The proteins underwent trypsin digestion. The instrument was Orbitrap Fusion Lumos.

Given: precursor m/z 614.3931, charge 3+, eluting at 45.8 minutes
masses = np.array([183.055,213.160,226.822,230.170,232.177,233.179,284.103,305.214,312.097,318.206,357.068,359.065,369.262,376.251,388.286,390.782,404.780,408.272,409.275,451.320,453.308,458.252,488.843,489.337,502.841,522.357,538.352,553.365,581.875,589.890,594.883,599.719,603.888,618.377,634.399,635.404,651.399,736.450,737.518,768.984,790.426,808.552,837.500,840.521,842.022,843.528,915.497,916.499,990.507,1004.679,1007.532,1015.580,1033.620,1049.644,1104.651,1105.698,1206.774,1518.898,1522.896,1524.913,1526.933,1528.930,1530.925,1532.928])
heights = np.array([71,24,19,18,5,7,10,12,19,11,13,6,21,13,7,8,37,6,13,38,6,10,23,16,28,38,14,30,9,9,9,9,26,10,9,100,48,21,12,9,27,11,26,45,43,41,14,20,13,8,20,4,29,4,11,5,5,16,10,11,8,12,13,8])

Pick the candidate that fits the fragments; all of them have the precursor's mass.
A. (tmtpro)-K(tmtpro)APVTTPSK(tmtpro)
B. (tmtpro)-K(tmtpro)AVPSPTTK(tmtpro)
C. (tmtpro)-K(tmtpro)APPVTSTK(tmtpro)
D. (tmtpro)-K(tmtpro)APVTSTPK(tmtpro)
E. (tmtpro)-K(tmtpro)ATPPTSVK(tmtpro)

Answer: A ((tmtpro)-K(tmtpro)APVTTPSK(tmtpro)).

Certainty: secure, 99%
Ions assigned:
451.320	y1+
538.352	y2+
635.404	y3+
318.206	y3++
736.450	y4+
837.500	y5+
1033.620	y7+
1104.651	y8+
737.518	b1+
369.262	b1++
808.552	b2+
404.780	b2++
453.308	b3++
1004.679	b4+
502.841	b4++
553.365	b5++
1206.774	b6+
603.888	b6++
618.377	y3-NH3+
594.883	b6-H2O++
305.214	whole tag